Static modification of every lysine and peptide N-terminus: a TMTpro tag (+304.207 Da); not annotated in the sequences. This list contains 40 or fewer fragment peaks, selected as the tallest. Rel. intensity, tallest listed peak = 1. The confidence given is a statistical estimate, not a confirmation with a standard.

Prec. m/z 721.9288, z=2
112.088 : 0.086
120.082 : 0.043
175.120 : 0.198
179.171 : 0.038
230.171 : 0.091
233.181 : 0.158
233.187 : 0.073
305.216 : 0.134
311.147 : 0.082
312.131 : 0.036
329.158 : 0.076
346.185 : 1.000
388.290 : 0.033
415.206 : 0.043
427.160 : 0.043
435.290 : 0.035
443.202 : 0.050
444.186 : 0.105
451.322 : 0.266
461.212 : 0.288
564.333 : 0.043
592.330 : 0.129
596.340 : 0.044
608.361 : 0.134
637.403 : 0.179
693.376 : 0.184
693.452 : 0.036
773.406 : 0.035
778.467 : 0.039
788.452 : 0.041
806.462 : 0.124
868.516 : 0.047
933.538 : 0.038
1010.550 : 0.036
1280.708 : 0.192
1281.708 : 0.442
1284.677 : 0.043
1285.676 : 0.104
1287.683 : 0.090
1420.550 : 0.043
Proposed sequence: SAETIWK
Chance of being right: 0.90
Calculated mass: 1441.8426 Da | Precursor error: +0.3 ppm | Intensity explained: 24% | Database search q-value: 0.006 | Protein match: L-lactate dehydrogenase (Ldhal6b, Q8BVP2)
Ion assignments:
112.088 : 0.086 ?
120.082 : 0.043 ?
175.120 : 0.198 ?
179.171 : 0.038 ?
230.171 : 0.091 ?
233.181 : 0.158 ?
233.187 : 0.073 ?
305.216 : 0.134 tag ion
311.147 : 0.082 ?
312.131 : 0.036 ?
329.158 : 0.076 ?
346.185 : 1.000 ?
388.290 : 0.033 ?
415.206 : 0.043 ?
427.160 : 0.043 ?
435.290 : 0.035 a2
443.202 : 0.050 ?
444.186 : 0.105 ?
451.322 : 0.266 y1
461.212 : 0.288 ?
564.333 : 0.043 a3
592.330 : 0.129 b3
596.340 : 0.044 ?
608.361 : 0.134 ?
637.403 : 0.179 y2
693.376 : 0.184 b4
693.452 : 0.036 ?
773.406 : 0.035 ?
778.467 : 0.039 a5
788.452 : 0.041 b5-H2O
806.462 : 0.124 b5
868.516 : 0.047 ?
933.538 : 0.038 ?
1010.550 : 0.036 ?
1280.708 : 0.192 ?
1281.708 : 0.442 ?
1284.677 : 0.043 ?
1285.676 : 0.104 ?
1287.683 : 0.090 ?
1420.550 : 0.043 ?

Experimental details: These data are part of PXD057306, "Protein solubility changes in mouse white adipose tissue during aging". The sample originates from Mus musculus. Conditions of this sample: run type: fraction series; material: white adipose tissue; fraction: basic pH reverse phase fraction 34. For digestion, trypsin was used. The instrument in this experiment was Q Exactive HF; ions were fragmented by HCD.